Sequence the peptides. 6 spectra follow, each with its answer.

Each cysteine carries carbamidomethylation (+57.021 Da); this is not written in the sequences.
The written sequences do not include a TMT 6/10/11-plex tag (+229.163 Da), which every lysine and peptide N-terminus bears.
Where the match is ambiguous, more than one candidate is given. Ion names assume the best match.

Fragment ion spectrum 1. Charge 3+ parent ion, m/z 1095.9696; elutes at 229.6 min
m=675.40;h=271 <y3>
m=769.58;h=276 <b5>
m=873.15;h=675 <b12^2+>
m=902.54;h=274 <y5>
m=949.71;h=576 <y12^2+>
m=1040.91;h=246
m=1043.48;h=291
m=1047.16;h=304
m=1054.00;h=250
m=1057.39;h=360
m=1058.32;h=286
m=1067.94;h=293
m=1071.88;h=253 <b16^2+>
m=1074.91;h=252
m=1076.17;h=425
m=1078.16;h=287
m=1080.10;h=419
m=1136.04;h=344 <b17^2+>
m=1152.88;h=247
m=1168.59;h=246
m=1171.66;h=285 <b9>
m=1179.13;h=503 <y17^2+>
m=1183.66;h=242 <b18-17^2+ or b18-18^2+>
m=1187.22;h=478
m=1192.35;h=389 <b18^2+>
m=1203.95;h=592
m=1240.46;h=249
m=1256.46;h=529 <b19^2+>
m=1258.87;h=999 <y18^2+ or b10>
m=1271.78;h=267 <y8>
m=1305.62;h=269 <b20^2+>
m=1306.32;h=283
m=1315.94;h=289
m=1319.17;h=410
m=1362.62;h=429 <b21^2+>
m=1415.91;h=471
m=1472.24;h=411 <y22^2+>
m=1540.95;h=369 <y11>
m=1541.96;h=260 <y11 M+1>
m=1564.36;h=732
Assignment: ILSLICGNASEKPTAQQLQVLWK as its M+1 isotope
Match probability: 0.90
Close rivals: ILSLICGN(deam)ASEKPTAQQLQVLWK - 0.05
The 1 Da shift has two readings: isotope or deamidation.
Monoisotopic mass: 3283.8935 Da
Share of listed intensity explained: 51%
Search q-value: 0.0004
Organism: Rattus norvegicus
Measured neutral mass: 3284.887 Da (M+1 peak)
Residues the ladder does not order: L2-I5, G7-A9, S10-E11, P13-A15, W22-K23

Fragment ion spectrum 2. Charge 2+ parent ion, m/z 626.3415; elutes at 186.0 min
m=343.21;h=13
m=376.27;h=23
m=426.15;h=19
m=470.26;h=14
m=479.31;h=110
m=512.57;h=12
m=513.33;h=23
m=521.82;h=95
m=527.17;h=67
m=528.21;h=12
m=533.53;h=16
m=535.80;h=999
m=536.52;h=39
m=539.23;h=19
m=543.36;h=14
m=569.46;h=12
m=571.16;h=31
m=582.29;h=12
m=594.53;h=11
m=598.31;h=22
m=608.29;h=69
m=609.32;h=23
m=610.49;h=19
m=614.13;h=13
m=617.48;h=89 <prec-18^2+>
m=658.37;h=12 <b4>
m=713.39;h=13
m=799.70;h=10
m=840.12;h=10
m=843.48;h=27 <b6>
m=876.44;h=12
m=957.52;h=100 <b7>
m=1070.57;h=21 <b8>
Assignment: LSLDGQNIY
Match probability: 0.90
Close rivals: nothing close
Monoisotopic mass: 1250.6710 Da
Share of listed intensity explained: 13%
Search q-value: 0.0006
Measured neutral mass: 1250.668 Da
Residues the ladder does not order: L1-D4, G5-Q6

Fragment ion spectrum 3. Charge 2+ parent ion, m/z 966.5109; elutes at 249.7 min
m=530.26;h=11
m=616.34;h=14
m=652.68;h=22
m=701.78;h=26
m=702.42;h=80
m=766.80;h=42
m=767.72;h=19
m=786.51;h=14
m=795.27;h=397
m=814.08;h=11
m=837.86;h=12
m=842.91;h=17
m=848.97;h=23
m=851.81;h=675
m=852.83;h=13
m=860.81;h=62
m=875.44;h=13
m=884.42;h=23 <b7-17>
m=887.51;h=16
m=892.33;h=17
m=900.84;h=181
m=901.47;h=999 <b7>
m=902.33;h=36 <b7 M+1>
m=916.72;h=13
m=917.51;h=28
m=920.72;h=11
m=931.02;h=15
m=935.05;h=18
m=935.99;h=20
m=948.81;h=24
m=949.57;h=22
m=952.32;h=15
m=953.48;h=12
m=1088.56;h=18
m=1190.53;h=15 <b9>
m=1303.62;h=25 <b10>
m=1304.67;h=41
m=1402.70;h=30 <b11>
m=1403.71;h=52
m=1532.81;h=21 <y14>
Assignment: LGGTIDDCELVEGLVL
Match probability: 0.90
Close rivals: nothing close
Monoisotopic mass: 1931.0124 Da
Share of listed intensity explained: 37%
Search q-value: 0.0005
Organism: Rattus norvegicus
Measured neutral mass: 1931.007 Da
Residues the ladder does not order: L1-G2, G3-D7, C8-E9, E12-L16

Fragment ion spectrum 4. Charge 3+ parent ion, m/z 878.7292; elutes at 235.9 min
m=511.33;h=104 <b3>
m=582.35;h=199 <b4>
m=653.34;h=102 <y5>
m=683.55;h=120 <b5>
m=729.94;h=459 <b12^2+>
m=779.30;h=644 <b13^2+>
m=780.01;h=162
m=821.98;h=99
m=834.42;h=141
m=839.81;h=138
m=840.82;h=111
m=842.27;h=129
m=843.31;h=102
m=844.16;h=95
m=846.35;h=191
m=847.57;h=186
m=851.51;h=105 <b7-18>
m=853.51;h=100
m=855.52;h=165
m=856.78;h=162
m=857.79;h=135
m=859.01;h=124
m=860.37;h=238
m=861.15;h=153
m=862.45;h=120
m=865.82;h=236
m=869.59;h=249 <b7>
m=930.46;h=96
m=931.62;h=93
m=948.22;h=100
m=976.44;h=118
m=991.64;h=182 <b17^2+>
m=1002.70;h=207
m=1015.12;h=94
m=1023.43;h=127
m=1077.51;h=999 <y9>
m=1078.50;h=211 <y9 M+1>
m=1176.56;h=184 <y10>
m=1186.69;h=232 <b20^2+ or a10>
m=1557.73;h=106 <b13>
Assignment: APLATGEDDDDEVPDLVENFDE
Match probability: 0.90
Close rivals: nothing close
Monoisotopic mass: 2633.1707 Da
Share of listed intensity explained: 52%
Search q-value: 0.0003
Measured neutral mass: 2633.166 Da
Residues the ladder does not order: A1-L3, G6-E7, D8-E12, P14-V17, E18-E22

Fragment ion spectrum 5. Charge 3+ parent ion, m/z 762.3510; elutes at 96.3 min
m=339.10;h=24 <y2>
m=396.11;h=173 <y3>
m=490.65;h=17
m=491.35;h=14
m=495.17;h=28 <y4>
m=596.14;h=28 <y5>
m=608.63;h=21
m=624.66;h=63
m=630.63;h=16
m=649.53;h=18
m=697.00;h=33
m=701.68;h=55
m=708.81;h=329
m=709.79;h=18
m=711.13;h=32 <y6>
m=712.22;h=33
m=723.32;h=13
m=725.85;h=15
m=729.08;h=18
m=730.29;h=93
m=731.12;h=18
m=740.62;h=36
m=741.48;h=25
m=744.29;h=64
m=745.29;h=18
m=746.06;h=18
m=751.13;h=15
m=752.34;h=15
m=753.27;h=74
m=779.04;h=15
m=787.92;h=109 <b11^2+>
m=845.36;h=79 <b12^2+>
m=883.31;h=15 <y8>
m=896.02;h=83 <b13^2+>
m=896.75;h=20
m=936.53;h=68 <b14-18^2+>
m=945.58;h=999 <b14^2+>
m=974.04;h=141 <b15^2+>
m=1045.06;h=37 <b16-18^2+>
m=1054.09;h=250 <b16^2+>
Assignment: AGNEKEEGETADTVGCC
Match probability: 0.99
Close rivals: nothing close
Monoisotopic mass: 2284.0353 Da
Share of listed intensity explained: 66%
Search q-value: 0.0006
Measured neutral mass: 2284.031 Da
Residues the ladder does not order: A1-E9, T10-A11

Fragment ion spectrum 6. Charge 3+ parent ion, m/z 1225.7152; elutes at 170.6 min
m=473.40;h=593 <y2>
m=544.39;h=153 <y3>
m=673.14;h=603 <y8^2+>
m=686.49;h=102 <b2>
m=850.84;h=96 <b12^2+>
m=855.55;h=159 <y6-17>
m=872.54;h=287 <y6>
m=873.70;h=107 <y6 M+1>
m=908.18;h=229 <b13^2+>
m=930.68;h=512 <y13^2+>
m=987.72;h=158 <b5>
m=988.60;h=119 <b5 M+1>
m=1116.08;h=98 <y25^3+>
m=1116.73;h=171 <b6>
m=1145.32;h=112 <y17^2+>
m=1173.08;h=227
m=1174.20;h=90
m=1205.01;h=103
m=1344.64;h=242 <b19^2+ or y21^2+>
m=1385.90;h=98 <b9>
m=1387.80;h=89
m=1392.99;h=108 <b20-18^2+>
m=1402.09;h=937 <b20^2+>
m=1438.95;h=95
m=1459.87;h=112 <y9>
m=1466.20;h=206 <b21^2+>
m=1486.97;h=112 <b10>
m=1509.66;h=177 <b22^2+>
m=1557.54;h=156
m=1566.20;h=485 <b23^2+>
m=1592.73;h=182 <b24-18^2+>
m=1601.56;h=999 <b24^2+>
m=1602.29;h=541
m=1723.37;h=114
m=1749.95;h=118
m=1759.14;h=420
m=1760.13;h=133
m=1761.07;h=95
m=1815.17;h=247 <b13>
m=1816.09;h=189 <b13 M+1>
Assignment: VKISTEVGITNVDLSTVDKDQSIAPK as its M+1 isotope
Match probability: 0.98
Close rivals: nothing close
Monoisotopic mass: 3673.1325 Da
Share of listed intensity explained: 78%
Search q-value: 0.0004
Organism: Rattus norvegicus
Measured neutral mass: 3674.124 Da (M+1 peak)
Residues the ladder does not order: I3-T5, V7-I9, N11-V12, L14-V17, K19-D20, P25-K26

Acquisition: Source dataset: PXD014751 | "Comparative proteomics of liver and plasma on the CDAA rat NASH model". Sample organism: Rattus norvegicus. The sample: strain: Han Wistar (RjHan:WI); time: 12 weeks on diet; diet: CDAA and CSAA animals mixed in one TMT plex. Peptides were generated by digestion with trypsin. Instrument: Orbitrap Fusion Lumos, CID. MS2 resolution: low (0.5 m/z tolerance).